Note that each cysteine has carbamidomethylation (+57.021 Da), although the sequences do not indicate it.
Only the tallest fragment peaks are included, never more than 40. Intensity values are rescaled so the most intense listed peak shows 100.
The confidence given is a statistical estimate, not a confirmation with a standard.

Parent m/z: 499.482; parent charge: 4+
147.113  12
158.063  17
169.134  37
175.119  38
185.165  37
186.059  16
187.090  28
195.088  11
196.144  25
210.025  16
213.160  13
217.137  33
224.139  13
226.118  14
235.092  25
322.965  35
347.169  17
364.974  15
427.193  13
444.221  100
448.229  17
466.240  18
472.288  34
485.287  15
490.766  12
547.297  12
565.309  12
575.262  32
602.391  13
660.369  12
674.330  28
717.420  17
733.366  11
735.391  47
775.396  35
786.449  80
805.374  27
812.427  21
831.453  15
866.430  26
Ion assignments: y1 at 175.119 | y3 at 347.169 | y4 at 444.221 | y5 at 575.262 | y6 at 674.330 | y7 at 805.374 | y4-NH3 at 427.193 | a2 at 217.137
Sequences that fit:
  IMNDKDEESKMVMPGDR, 90%
PTMs: none
Molecular formula: C80H135N23O30S3
Monoisotopic mass: 1993.8907 Da
Matched intensity: 29%
Cleavages seen: 6 of 16
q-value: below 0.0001
Observed mass: 1993.899 Da

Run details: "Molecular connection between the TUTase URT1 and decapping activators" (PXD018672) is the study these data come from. This one is from Arabidopsis thaliana. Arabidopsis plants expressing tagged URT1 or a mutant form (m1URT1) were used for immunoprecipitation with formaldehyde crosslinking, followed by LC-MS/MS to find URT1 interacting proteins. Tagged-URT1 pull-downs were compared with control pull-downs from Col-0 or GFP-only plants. Cleaved with trypsin.